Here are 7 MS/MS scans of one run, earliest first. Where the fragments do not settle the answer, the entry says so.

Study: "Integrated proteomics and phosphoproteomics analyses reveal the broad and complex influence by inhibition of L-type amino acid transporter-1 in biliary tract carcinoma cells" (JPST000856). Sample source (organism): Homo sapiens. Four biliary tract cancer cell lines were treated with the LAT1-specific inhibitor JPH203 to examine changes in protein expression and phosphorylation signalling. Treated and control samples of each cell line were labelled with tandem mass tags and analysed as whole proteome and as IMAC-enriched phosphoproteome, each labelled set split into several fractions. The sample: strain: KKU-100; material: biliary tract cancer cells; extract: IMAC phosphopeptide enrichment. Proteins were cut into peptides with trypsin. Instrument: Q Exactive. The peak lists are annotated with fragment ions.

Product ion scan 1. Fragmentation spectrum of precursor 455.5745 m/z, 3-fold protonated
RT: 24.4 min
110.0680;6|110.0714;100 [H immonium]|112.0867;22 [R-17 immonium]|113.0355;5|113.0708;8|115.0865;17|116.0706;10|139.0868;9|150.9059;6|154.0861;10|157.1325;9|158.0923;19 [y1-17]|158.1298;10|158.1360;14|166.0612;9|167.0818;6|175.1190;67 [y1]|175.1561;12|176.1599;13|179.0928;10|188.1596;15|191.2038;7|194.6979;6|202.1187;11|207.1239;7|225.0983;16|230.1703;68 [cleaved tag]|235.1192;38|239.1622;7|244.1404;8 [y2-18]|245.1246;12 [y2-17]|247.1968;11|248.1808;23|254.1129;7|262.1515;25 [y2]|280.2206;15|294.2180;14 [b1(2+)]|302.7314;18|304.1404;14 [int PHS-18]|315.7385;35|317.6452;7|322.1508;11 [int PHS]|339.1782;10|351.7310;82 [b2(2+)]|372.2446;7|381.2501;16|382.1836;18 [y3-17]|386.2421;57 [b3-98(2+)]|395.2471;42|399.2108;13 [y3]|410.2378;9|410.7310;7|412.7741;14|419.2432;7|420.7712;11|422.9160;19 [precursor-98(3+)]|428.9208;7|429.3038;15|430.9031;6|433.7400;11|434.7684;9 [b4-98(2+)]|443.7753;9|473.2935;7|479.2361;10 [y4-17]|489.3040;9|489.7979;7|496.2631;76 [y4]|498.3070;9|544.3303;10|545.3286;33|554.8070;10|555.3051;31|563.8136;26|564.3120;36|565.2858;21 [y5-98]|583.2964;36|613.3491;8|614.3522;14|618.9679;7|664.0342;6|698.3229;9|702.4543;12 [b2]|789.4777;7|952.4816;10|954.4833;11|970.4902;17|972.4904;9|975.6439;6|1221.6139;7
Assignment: (tmt)-K(tmt)DS(ph)PHSR
How sure: confident

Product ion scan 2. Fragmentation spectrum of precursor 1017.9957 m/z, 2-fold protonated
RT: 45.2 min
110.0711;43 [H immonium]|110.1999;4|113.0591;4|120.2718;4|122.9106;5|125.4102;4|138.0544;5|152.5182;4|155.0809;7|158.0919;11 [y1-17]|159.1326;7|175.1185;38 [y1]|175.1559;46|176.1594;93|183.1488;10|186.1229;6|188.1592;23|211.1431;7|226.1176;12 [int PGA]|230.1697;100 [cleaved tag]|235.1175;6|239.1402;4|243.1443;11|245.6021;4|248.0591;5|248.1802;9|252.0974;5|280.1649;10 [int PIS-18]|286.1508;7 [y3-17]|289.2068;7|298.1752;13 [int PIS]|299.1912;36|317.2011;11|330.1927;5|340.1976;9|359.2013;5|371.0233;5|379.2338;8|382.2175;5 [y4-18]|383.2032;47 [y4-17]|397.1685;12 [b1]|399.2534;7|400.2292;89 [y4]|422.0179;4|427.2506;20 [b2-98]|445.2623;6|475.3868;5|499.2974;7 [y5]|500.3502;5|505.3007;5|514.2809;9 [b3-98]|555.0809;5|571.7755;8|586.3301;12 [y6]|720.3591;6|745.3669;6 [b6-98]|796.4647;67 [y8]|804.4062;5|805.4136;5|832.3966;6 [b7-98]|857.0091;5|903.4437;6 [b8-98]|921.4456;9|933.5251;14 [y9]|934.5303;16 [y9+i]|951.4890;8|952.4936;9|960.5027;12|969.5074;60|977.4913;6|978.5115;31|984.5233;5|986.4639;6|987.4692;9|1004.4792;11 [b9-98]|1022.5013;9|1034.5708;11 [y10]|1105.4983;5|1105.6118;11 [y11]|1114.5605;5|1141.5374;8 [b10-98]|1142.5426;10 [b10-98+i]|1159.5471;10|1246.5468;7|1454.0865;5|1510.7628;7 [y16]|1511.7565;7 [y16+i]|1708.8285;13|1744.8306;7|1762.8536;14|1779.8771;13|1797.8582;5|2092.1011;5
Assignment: (tmt)-S(ph)QSSGSSATHPISVPGAR
How sure: probable
Alternative assignments: (tmt)-SQS(ph)SGSSATHPISVPGAR - unlikely
Same sequence; the site is what is uncertain.

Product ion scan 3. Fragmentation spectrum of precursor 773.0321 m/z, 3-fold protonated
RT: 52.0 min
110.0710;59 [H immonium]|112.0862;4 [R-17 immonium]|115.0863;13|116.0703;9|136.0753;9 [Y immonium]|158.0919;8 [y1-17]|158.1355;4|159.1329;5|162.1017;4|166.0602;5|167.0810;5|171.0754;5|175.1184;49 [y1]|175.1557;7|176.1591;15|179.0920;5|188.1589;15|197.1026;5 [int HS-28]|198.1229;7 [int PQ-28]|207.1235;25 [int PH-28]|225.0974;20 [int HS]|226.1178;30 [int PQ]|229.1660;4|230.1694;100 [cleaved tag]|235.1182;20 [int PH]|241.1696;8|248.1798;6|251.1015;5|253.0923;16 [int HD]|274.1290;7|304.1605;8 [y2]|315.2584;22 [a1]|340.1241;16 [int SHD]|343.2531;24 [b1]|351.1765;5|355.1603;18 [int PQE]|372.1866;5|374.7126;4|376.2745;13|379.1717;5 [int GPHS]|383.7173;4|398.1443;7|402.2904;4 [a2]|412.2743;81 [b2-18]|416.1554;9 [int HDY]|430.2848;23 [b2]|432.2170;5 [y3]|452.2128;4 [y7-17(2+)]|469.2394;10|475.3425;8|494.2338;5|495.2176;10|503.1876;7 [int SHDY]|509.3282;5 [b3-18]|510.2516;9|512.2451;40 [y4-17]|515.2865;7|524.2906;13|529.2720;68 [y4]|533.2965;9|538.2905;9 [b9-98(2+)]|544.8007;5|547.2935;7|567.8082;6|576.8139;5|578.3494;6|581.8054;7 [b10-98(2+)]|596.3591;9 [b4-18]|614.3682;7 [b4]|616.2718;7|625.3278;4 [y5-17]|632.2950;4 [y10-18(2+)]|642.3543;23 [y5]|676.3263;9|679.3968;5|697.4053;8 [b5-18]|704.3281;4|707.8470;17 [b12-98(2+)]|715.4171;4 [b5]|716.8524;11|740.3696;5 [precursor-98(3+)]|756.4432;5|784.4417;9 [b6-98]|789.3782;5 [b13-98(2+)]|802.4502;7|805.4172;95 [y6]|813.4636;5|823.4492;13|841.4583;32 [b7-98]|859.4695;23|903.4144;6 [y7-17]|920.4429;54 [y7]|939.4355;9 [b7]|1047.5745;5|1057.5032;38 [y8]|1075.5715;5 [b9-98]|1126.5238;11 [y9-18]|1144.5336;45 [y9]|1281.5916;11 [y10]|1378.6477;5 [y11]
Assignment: (tmt)-LSPSTS(ph)GPHSHDYLPQER
How sure: likely
Alternative assignments: (tmt)-LS(ph)PSTSGPHSHDYLPQER - unlikely; (tmt)-LSPSTSGPHS(ph)HDYLPQER - unlikely
Same sequence; the site is what is uncertain.

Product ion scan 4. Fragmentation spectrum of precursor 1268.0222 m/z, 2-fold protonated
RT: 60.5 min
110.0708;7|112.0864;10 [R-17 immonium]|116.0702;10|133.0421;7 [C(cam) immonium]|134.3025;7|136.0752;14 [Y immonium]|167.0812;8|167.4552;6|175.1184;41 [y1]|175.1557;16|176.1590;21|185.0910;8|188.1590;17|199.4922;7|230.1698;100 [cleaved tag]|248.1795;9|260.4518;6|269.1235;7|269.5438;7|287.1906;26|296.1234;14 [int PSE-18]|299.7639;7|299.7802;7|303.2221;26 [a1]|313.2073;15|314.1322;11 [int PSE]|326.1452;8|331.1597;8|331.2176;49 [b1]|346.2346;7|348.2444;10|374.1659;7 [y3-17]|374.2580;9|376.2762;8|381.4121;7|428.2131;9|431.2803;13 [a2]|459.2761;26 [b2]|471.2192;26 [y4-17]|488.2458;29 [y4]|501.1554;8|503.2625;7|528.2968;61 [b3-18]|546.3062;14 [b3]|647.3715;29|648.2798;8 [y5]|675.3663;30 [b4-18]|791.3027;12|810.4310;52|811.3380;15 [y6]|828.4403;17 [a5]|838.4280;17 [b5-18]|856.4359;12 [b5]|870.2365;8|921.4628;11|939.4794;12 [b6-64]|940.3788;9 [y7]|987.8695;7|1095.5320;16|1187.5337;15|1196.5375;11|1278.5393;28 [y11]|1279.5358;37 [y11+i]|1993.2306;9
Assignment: (tmt)-TQSFYM(ox)SS(ph)PGPSEYC(cam)PSER
How sure: likely
Alternative assignments: (tmt)-TQSFYM(ox)S(ph)SPGPSEYC(cam)PSER - unlikely; (tmt)-TQS(ph)FYM(ox)SSPGPSEYC(cam)PSER - unlikely
Same sequence; the site is what is uncertain.

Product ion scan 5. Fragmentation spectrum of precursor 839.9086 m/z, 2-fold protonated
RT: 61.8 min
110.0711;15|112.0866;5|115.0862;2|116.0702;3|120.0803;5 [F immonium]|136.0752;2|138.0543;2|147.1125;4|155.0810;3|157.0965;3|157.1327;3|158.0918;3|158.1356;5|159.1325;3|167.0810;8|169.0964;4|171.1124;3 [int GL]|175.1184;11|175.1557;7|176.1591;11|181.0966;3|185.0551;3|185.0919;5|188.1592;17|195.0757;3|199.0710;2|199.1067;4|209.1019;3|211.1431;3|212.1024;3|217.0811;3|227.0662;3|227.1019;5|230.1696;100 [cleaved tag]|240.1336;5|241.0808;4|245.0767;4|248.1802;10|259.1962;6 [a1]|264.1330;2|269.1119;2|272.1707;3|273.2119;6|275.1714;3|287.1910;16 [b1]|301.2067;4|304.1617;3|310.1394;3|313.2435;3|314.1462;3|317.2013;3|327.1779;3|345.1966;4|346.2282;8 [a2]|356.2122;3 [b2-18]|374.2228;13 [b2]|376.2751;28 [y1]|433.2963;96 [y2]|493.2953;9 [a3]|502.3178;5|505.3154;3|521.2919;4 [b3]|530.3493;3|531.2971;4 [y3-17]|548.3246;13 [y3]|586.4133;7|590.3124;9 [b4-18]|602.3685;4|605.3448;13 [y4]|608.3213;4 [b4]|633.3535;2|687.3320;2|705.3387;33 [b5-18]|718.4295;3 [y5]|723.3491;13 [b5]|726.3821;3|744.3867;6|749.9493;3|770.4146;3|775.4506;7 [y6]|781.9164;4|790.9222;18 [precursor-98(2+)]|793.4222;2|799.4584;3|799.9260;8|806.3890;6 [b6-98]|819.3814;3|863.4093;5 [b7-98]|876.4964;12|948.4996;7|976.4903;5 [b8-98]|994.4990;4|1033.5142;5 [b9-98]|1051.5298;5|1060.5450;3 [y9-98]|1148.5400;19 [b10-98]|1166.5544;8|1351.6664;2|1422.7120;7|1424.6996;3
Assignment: (tmt)-GSFSDT(ph)GLGDGK(tmt)
How sure: probable
Alternative assignments: (tmt)-GSFS(ph)DTGLGDGK(tmt) - unlikely
Same sequence; the site is what is uncertain.

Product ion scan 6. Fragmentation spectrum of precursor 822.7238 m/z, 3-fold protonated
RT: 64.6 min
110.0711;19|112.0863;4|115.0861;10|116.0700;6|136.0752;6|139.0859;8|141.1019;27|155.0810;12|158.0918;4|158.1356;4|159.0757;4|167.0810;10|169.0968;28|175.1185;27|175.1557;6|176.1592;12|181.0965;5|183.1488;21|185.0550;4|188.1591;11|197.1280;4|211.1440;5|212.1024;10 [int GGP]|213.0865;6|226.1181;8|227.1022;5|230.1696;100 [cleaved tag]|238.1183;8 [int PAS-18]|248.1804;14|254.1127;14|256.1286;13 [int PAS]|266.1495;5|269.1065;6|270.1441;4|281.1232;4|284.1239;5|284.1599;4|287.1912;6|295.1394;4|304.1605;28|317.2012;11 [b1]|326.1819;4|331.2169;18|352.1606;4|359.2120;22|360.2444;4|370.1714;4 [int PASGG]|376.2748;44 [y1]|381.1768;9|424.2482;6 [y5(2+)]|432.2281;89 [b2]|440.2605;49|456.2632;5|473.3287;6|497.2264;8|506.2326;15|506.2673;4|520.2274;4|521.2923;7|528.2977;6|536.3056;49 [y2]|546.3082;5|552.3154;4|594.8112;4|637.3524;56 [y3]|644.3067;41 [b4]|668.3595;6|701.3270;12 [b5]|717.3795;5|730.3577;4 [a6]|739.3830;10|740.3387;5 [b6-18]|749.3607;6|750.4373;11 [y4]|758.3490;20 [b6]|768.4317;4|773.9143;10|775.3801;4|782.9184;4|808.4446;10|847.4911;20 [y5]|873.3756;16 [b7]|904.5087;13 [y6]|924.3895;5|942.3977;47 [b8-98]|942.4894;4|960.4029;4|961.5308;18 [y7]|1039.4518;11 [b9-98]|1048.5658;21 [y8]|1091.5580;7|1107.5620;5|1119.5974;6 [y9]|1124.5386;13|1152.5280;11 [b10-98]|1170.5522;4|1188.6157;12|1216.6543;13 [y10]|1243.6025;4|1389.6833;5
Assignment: (tmt)-SDPDGGDS(ph)PLPASGGPLTC(cam)K(tmt)
How sure: confident

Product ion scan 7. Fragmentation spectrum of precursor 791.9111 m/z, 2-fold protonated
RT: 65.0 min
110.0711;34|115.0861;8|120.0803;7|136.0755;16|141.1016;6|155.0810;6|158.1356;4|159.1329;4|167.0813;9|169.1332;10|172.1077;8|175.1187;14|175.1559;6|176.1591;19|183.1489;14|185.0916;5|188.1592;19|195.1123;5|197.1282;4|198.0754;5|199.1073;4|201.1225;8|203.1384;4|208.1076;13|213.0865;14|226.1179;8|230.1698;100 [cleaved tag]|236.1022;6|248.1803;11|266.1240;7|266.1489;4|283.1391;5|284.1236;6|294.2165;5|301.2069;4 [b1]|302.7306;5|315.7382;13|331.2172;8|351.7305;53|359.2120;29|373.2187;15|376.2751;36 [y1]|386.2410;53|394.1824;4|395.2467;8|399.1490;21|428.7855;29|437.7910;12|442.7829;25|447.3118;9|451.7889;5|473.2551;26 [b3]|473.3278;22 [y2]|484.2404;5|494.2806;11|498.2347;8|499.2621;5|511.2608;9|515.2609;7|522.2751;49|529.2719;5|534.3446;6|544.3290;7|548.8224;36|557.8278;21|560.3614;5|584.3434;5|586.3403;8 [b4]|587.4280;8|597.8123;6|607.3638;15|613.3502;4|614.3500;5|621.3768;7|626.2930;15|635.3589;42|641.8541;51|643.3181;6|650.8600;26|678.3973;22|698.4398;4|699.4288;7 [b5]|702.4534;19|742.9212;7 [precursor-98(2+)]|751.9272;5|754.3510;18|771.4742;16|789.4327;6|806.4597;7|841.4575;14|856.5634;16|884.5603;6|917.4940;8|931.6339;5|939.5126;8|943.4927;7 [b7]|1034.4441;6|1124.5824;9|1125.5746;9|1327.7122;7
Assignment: (tmt)-AGDLLEDS(ph)PK(tmt)
How sure: probable